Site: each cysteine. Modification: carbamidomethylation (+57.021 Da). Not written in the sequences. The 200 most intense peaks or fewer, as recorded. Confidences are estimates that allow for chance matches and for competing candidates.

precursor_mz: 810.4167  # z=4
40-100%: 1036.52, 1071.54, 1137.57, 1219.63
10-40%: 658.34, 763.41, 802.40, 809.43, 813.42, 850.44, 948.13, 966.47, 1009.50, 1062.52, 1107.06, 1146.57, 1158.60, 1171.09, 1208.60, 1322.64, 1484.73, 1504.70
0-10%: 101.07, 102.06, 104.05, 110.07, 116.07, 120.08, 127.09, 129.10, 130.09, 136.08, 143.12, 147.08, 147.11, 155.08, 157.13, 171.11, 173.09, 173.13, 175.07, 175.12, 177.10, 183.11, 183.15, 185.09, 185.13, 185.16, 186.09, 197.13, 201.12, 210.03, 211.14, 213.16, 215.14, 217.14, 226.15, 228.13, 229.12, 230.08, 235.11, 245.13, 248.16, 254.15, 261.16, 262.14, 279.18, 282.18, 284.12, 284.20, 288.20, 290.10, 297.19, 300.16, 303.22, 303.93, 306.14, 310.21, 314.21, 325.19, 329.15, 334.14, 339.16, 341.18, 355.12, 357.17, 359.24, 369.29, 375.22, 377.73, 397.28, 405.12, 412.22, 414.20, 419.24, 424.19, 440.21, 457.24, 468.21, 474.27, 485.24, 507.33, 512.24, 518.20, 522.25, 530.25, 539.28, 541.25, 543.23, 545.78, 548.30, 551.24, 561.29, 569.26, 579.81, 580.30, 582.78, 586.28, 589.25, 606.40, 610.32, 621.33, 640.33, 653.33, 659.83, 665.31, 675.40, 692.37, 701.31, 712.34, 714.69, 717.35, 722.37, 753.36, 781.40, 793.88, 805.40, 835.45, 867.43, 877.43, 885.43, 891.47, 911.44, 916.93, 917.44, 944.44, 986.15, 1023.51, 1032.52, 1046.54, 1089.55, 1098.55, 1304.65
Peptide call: VIAISSDDPKAPLVNDVADVEREFPGELDK (99%)
Modifications: none
Theoretical neutral mass: 3237.6405 Da
Precursor mass error: -0.9 ppm
Share of listed intensity explained: 52%
Bond coverage: 18 of 29
Protein: inorganic diphosphatase (PPAR00522_LOCUS8667, A0A7S0YIG5)
Protein positions: 193-222
Neutral mass: 3237.638 Da
Stretches of unproven order: V1-I2, S5-D8, P9-K10, P12-L13, N15-D16, V17-A18, V20-E21, R22-E23, G26-E27
Peak identities:
147.11 → y1
262.14 → y2
375.22 → y3
561.29 → y5
658.34 → y6
805.40 → y7
545.78 → y9²⁺
659.83 → y11²⁺
717.35 → y12²⁺
802.40 → y14²⁺
916.93 → y16²⁺
966.47 → y17²⁺
1071.54 → y19²⁺
714.69 → y19³⁺
1107.06 → y20²⁺
1219.63 → y22²⁺
813.42 → y22³⁺
948.13 → y26³⁺
1009.50 → y28³⁺
213.16 → b2
284.20 → b3
397.28 → b4
129.10 → y1-H2O
130.09 → y1-NH3
640.33 → y6-H2O
793.88 → y14-NH3²⁺
1062.52 → y19-H2O²⁺
1098.55 → y20-NH3²⁺
185.16 → a2
369.29 → a4
127.09 → PG-CO internal
147.08 → SS-CO internal
155.08 → PG internal
157.13 → IA-CO internal
173.13 → IS-CO internal
175.07 → SS internal
183.11 → IS-H2O internal
183.15 → PL-CO internal
185.13 → IA internal
201.12 → IS internal
211.14 → PL internal
226.15 → PK internal
229.12 → VE internal
230.08 → ND internal
282.18 → APL internal
284.12 → PGE internal
290.10 → SSD internal
297.19 → PKA internal
310.21 → PLV internal
329.15 → VND internal
341.18 → DPK internal
405.12 → SSDD internal
412.22 → DPKA internal
507.33 → PKAPL internal
512.24 → PGELD internal
539.28 → PLVND internal
606.40 → PKAPLV internal
102.06 → imm(E)
120.08 → imm(F)
917.44 → y16²⁺ iso1
Probable co-eluting peptide: GLENATWSAAFDAIR, 2+, precursor 811.40. Ions: b2 171.11, y1 175.12, y2 288.20, b3 300.16, y3 359.24, b4 414.20, y4 474.27, b5 485.24, b6 586.28, y5 621.33, y6 692.37, y7 763.41, y8 850.44, y9 1036.52, y10 1137.57, y11 1208.60, y12 1322.64

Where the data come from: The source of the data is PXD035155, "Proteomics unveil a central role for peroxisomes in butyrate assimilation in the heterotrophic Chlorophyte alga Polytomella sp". Sample species: Polytomella sp. SAG 198.80. Sample conditions: strain: SAG 198.80; material: cells; medium: HBP medium with butyrate (1 gC/L); time: exponential growth phase. Proteins were digested with trypsin. Data acquired on Q Exactive HF.